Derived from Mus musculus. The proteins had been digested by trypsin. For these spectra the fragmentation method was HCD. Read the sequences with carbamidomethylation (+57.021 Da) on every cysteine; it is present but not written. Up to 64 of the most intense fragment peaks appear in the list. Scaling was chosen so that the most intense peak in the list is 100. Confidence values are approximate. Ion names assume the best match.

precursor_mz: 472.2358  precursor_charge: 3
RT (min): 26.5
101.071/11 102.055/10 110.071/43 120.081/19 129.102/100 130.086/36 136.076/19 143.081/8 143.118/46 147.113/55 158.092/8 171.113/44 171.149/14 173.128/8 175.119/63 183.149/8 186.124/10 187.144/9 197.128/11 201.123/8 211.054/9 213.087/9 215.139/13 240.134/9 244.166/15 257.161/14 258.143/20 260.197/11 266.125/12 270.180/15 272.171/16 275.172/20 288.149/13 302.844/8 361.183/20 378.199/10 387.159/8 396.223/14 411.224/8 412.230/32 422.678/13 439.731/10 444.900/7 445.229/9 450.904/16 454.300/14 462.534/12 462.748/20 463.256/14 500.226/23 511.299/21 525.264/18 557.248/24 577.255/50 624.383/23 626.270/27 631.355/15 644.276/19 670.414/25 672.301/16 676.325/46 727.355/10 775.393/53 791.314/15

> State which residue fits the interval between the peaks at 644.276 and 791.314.
Here the gap is 147.038, a match for methionine (M) with oxidation with its residue mass of 147.035.

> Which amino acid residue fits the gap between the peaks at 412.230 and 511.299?
Gap of 99.069 observed, consistent with residue mass 99.068 for valine (V).

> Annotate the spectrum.
147.113: y1
275.172: y2
412.230: y3
511.299: y4
624.383: y5
288.149: b2
500.226: b4
557.248: b5
644.276: b6
791.314: b7
129.102: y1-H2O
130.086: y1-NH3
257.161: y2-H2O
258.143: y2-NH3
626.270: b6-H2O
387.159: b7-H2O^2
450.904: p-CH4SO^3
101.071: imm Q
110.071: imm H

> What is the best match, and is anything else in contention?
RMPDGSM[Oxidation]LVHQK
Reliability: 0.99

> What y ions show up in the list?
y1, y2, y3, y4 and y5.

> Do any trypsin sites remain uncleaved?
1; cleavage was missed after R1.

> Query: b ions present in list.
b2, b4, b5, b6 and b7.